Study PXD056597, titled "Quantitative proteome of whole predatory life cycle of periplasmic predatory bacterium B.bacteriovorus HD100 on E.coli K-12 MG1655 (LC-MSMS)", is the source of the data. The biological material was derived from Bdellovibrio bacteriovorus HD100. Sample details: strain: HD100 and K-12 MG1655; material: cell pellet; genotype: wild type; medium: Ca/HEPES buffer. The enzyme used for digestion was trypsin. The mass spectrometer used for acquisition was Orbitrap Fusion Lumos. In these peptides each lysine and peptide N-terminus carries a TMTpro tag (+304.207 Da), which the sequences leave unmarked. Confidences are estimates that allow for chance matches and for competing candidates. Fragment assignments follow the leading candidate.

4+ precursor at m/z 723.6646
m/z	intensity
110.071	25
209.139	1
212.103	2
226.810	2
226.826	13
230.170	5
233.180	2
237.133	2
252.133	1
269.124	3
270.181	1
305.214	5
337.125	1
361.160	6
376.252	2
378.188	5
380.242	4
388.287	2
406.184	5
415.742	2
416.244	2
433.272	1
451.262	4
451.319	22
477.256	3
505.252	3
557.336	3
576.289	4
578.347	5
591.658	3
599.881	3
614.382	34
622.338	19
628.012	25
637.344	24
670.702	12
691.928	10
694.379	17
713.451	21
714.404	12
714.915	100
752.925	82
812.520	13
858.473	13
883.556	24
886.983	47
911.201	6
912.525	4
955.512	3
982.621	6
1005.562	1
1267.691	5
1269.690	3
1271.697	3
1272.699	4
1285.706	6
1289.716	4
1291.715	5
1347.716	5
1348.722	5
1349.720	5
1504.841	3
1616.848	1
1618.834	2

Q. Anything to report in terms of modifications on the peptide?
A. No modification to report.

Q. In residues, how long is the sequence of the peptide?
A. Its length is 21 residues.

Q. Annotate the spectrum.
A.
mz,ion
110.071,Imm-H
209.139,internal-HV-CO
212.103,internal-PN
237.133,internal-HV
269.124,internal-PNG
270.181,internal-VAV
305.214,cleaved tag
380.242,b(4)^2
406.184,internal-PNGH
433.272,b(1)
451.319,y(1)
505.252,internal-PNGHV
557.336,b(8)^2
576.289,internal-PNGHVA
614.382,y(2)
637.344,b(15)^3
713.451,y(3)
752.925,b(11)^2
812.520,y(4)
858.473,b(13)^2
883.556,y(5)
886.983,b(14)^2
955.512,b(15)^2
982.621,y(6)
1504.841,b(11)

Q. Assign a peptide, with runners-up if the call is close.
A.
1. QGIRPGTVIYDPNGHVAVVYK (99%)